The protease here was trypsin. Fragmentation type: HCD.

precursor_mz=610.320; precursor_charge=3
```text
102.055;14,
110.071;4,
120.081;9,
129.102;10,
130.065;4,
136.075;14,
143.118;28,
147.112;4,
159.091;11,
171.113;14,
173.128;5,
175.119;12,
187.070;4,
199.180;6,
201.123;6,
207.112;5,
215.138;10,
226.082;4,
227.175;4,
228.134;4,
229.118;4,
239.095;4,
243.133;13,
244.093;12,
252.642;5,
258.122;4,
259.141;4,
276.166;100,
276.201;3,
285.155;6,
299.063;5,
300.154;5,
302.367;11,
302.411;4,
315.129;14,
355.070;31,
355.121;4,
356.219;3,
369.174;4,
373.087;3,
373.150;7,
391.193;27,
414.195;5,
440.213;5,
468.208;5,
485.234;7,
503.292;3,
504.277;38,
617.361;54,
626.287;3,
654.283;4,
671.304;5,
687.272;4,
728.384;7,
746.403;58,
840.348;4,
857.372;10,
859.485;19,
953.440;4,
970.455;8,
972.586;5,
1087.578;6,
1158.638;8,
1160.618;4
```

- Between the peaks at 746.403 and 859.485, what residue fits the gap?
  The gap comes to 113.082. The residue that fits is leucine or isoleucine (L/I), residue mass 113.084.

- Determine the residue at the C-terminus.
  Arginine (R).

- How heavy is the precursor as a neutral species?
  Applying (m/z − 1.00728) × 3 yields 1827.938 Da.

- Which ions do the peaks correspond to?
  - 276.166: y2
- 746.403: y6
- 617.361: y5
- 504.277: y4
- 143.118: a2
- 391.193: y3
- 859.485: y7
- 315.129: int(NEA)
- 102.055: imm. E
- 171.113: b2
- 243.133: int(LE)
- 244.093: int(NE)
- 175.119: y1
- 159.091: imm. W
- 215.138: int(LE-CO)
- 857.372: b8
- 970.455: b9
- 1158.638: y10
- 485.234: b5
- 728.384: y6-H2O
- 373.150: int(WAD)
- 285.155: b3
- 199.180: int(LL-CO)
- 201.123: int(DL-CO)
- 300.154: int(ADL)
- 252.642: y4^2+
- 414.195: b4
- 468.208: b5-NH3
- 227.175: int(LL)
- 840.348: b8-NH3
- 229.118: int(DL)
- 228.134: int(LN)
- 953.440: b9-NH3
- 259.141: y2-NH3
- 654.283: b6-NH3
- 226.082: int(NE-H2O)
- 187.070: int(AD)
- 258.122: int(AW)
- 356.219: int(LLE)

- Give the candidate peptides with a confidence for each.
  {"GLNEAWADLLELIDTR": "99%"}

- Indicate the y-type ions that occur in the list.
  y1, y2, y3, y4, y5, y6, y7 and y10.

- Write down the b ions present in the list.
  b2, b3, b4, b5, b8 and b9.